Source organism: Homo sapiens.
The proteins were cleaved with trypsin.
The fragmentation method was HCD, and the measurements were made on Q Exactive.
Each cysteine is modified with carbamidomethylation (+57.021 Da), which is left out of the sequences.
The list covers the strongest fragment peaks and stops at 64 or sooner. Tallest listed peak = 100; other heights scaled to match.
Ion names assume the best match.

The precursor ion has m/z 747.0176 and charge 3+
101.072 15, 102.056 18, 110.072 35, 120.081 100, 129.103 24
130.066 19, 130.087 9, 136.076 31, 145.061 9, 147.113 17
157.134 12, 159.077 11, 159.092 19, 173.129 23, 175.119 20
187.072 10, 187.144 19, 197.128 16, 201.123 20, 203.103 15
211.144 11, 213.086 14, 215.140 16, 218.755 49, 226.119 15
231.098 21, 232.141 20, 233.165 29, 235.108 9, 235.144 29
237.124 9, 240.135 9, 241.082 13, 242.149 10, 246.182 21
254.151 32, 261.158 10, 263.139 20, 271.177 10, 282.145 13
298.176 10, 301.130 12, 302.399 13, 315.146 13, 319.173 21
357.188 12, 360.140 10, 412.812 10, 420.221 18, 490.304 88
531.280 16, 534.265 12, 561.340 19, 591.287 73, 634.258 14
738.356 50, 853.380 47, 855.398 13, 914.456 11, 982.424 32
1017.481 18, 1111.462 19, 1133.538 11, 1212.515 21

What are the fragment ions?
175.119 is y1, 232.141 is y2, 319.173 is y3, 420.221 is y4, 534.265 is y5, 591.287 is y6, 738.356 is y7, 853.380 is y8, 982.424 is y9, 1111.462 is y10, 1212.515 is y11, 145.061 is b2, 914.456 is b7, 226.119 is b3-H2O, 360.140 is TEE internal, 101.072 is Q immonium, 102.056 is E immonium, 120.081 is F immonium, 159.092 is W immonium

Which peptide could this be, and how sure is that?
GSVK[GG]NWQLTEEDFGNTSGR - 99%

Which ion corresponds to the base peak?
The ion F immonium accounts for m/z 120.081: the immonium ion of phenylalanine.